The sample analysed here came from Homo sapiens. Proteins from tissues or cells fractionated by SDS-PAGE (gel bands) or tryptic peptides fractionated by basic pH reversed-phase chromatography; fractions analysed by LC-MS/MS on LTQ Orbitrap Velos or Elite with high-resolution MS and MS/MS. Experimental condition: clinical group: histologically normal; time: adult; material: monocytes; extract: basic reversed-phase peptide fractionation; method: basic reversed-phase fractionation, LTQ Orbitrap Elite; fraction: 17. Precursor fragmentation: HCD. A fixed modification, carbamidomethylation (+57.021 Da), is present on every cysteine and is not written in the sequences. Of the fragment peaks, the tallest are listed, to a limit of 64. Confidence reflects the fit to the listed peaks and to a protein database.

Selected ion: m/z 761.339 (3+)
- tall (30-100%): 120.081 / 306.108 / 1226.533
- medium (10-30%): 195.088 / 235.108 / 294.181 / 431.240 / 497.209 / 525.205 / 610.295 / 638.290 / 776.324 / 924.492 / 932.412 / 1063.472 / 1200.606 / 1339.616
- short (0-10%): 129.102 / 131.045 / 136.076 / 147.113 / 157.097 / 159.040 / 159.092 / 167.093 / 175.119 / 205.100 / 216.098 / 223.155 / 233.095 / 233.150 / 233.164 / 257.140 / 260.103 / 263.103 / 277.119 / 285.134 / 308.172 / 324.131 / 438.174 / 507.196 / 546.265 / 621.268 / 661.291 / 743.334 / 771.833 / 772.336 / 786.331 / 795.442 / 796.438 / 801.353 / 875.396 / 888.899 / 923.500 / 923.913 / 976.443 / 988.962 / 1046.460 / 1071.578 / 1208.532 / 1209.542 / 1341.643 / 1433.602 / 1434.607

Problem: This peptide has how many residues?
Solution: A total of 19 residues.

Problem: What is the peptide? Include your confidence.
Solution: [Carbamyl]-DFLSNEGHIYSTVDDDHFK
How sure: high, 99%

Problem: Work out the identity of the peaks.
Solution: 120.081 F immonium; 129.102 y1-H2O; 131.045 a1; 136.076 Y immonium; 147.113 y1; 159.040 b1; 167.093 internal GH-CO; 195.088 internal GH; 257.140 internal HF-CO; 285.134 internal HF; 294.181 y2; 306.108 b2; 308.172 internal GHI; 324.131 internal EGH; 431.240 y3; 438.174 internal NEGH; 546.265 y4; 661.291 y5; 776.324 y6; 875.396 y7; 888.899 y15++; 932.412 y16++; 976.443 y8; 988.962 y17++; 1063.472 y9; 1208.532 y10-H2O; 1209.542 y10-H2O M+1; 1226.533 y10; 1339.616 y11

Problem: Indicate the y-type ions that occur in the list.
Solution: y1, y2, y3, y4, y5, y6, y7, y8, y9, y10, y11, y15, y16 and y17.

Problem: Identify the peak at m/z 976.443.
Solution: That's y8 at m/z 976.443, in other words the last 8 residues (TVDDDHFK), charge 1+.

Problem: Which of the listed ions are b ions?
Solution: b1 and b2.